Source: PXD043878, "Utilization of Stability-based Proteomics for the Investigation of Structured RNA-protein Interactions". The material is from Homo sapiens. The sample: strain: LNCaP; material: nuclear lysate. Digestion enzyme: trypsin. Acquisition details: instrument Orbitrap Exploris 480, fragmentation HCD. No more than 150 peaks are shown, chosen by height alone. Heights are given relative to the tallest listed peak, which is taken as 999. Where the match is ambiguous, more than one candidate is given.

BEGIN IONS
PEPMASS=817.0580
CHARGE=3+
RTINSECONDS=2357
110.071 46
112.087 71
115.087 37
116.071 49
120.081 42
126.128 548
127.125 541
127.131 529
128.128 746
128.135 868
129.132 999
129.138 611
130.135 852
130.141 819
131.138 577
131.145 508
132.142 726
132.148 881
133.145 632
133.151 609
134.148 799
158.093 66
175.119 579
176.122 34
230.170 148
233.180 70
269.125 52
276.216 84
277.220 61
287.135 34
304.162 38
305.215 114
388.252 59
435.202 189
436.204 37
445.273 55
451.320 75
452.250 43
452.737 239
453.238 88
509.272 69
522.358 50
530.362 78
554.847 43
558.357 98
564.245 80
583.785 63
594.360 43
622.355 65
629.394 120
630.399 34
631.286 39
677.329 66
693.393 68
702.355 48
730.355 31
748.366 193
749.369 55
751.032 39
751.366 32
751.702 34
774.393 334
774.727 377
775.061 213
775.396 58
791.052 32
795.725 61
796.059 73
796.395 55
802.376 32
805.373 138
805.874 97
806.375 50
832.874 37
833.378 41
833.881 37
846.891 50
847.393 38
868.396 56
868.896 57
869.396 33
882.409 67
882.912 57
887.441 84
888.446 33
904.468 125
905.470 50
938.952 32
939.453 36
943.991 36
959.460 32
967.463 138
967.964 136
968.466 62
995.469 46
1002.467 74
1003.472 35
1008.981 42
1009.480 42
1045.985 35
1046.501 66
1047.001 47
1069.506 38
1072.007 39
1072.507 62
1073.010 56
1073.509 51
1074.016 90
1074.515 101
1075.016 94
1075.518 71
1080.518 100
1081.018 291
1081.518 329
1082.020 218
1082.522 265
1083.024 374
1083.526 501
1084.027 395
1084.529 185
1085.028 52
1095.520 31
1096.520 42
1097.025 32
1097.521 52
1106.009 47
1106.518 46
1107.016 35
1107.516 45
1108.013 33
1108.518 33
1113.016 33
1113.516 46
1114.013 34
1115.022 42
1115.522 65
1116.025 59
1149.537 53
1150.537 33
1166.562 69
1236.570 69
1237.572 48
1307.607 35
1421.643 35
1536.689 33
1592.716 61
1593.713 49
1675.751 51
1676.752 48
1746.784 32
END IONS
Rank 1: (+304.21)-M(+15.99)GLAM(+15.99)GGGGGASFDRAIEMER (99%)
Modifications: a TMTpro tag on the N-terminus, oxidation on M1 and oxidation on M5
Elemental formula: C94[13C]7H166N28[15N]2O34S3
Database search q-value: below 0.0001
Protein match: Heterogeneous nuclear ribonucleoprotein M (HNRNPM, P52272)
Residues: 607-627
Species: Homo sapiens
Order not shown by the fragments: G6-S12, F13-D14
Peak assignments: 175.119 y1 +R; 304.162 y2 +E; 435.202 y3 +M; 564.245 y4 +E; 677.329 y5 +I; 748.366 y6 +A; 904.468 y7 +R; 452.737 y7²⁺; 1166.562 y9 +FD; 583.785 y9²⁺; 805.373 y16²⁺; 452.250 b1 +(+304.21)-M(+15.99); 509.272 b2 +G; 622.355 b3 +L; 693.393 b4 +A; 158.093 y1-NH3; 287.135 y2-NH3; 730.355 y6-H2O; 887.441 y7-NH3; 1002.467 y8-NH3; 1149.537 y9-NH3; 1236.570 y10-NH3; 1307.607 y11-NH3; 1421.643 y13-NH3; 1592.716 y16-NH3; 445.273 b2-CH4SO; 558.357 b3-CH4SO; 629.394 b4-CH4SO; 594.360 a3; 795.725 precursor-CH4SO³⁺; 112.087 imm R-NH3; 120.081 imm F; 305.215 tag ion; 126.128 tag reporter; 127.125 tag reporter; 127.131 tag reporter; 128.128 tag reporter; 128.135 tag reporter; 129.132 tag reporter; 129.138 tag reporter; 130.135 tag reporter; 130.141 tag reporter; 131.138 tag reporter; 131.145 tag reporter; 132.142 tag reporter; 132.148 tag reporter; 133.145 tag reporter; 133.151 tag reporter; 134.148 tag reporter; 176.122 y1 isotope; 436.204 y3 isotope; 453.238 y7²⁺ isotope; 630.399 b4-CH4SO isotope; 749.369 y6 isotope; 796.059 precursor-CH4SO³⁺ isotope; 796.395 precursor-CH4SO³⁺ 2nd isotope; 805.874 y16²⁺ isotope; 806.375 y16²⁺ 2nd isotope; 888.446 y7-NH3 isotope; 905.470 y7 isotope; 1003.472 y8-NH3 isotope; 1150.537 y9-NH3 isotope; 1237.572 y10-NH3 isotope; 1593.713 y16-NH3 isotope